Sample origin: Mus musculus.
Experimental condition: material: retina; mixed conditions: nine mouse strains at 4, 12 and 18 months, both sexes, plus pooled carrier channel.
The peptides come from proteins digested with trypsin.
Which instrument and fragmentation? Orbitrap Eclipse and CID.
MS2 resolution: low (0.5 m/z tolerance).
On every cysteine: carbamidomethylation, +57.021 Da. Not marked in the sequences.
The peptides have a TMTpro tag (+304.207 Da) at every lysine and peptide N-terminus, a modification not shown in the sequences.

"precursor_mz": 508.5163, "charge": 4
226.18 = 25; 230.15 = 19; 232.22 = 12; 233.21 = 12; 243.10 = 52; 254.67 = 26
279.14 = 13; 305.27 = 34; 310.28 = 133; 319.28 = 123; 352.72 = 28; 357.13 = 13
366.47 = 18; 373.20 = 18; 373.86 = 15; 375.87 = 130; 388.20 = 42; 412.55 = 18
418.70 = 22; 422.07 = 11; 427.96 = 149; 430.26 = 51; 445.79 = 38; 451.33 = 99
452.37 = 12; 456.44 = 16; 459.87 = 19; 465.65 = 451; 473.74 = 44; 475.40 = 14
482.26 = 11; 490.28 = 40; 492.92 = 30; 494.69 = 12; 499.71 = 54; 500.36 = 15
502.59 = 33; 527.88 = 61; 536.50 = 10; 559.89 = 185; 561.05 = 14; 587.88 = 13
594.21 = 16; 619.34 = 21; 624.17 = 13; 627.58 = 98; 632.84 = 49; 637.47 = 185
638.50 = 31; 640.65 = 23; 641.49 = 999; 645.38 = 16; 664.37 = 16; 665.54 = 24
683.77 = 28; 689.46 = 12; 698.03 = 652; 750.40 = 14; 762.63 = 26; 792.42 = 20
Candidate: HFDADGNGYIEGK (firm, 99%)
Mods: only the fixed ones
Elemental formula: C78[13C]14H137N19[15N]4O28
Theoretical neutral mass: 2030.0354 Da
Matched intensity: 61%
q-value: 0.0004
From protein: Calretinin (Calb2, Q08331)
Protein positions: 27-39
Protein's organism: Mus musculus
Precursor neutral mass: 2030.036 Da
Order not fixed by the main ion series: H1-D3, G6-G8
Fragment assignments:
ion	m/z
y1	451.33
y1²⁺	226.18
y2²⁺	254.67
y3	637.47
y3²⁺	319.28
y4²⁺	375.87
b3²⁺	352.72
b4²⁺	388.20
b5²⁺	445.79
b8²⁺	559.89
b9²⁺	641.49
b10²⁺	698.03
b11²⁺	762.63
y2-H2O	490.28
y3-H2O	619.34
y1 iso1	452.37
y3 iso1	638.50